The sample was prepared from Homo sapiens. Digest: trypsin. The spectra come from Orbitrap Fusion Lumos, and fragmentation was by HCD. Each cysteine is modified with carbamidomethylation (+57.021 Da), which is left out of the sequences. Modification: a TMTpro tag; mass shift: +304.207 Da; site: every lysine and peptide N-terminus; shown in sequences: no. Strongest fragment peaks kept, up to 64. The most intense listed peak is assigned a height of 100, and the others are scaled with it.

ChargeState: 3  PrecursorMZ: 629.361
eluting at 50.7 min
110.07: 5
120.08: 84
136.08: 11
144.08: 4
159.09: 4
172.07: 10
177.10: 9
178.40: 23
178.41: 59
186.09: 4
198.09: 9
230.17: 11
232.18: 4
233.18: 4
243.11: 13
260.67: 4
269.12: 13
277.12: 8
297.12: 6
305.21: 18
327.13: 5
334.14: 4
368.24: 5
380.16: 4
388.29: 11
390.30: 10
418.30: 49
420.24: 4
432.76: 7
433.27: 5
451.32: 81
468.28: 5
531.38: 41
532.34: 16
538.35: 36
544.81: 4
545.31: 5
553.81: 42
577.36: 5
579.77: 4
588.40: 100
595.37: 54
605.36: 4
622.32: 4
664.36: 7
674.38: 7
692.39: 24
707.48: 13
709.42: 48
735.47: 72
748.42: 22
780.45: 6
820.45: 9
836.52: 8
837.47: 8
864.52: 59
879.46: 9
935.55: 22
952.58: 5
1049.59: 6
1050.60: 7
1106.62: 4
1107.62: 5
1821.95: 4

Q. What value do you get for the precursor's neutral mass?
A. A neutral mass of 1885.061 Da follows from (m/z − 1.00728) × 3.

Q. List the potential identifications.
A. LLGFEANGANGSK
How sure: 99%

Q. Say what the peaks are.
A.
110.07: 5 unknown
120.08: 84 imm. F
136.08: 11 unknown
144.08: 4 int NG-CO
159.09: 4 unknown
172.07: 10 int NG
177.10: 9 unknown
178.40: 23 unknown
178.41: 59 unknown
186.09: 4 int AN
198.09: 9 unknown
230.17: 11 unknown
232.18: 4 unknown
233.18: 4 unknown
243.11: 13 int ANG
260.67: 4 y2-H2O++
269.12: 13 unknown
277.12: 8 int FE
297.12: 6 unknown
305.21: 18 intact tag
327.13: 5 unknown
334.14: 4 int GFE
368.24: 5 unknown
380.16: 4 unknown
388.29: 11 unknown
390.30: 10 a1
418.30: 49 b1
420.24: 4 unknown
432.76: 7 unknown
433.27: 5 unknown
451.32: 81 y1
468.28: 5 unknown
531.38: 41 b2
532.34: 16 unknown
538.35: 36 y2
544.81: 4 unknown
545.31: 5 unknown
553.81: 42 unknown
577.36: 5 y3-H2O
579.77: 4 unknown
588.40: 100 b3
595.37: 54 y3
605.36: 4 unknown
622.32: 4 unknown
664.36: 7 unknown
674.38: 7 unknown
692.39: 24 y4-NH3
707.48: 13 a4
709.42: 48 y4
735.47: 72 b4
748.42: 22 unknown
780.45: 6 y5
820.45: 9 y6-NH3
836.52: 8 a5
837.47: 8 y6
864.52: 59 b5
879.46: 9 unknown
935.55: 22 b6
952.58: 5 unknown
1049.59: 6 b7
1050.60: 7 b7 isotope
1106.62: 4 b8
1107.62: 5 b8 isotope
1821.95: 4 unknown

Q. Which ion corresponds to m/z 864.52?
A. m/z 864.52 is identified as b5, representing the first 5 residues (LLGFE), charge 1+.

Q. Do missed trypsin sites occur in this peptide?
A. Missed sites: 0.

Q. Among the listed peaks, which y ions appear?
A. y1, y2, y3, y4, y5 and y6.

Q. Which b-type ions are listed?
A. b1, b2, b3, b4, b5, b6, b7 and b8.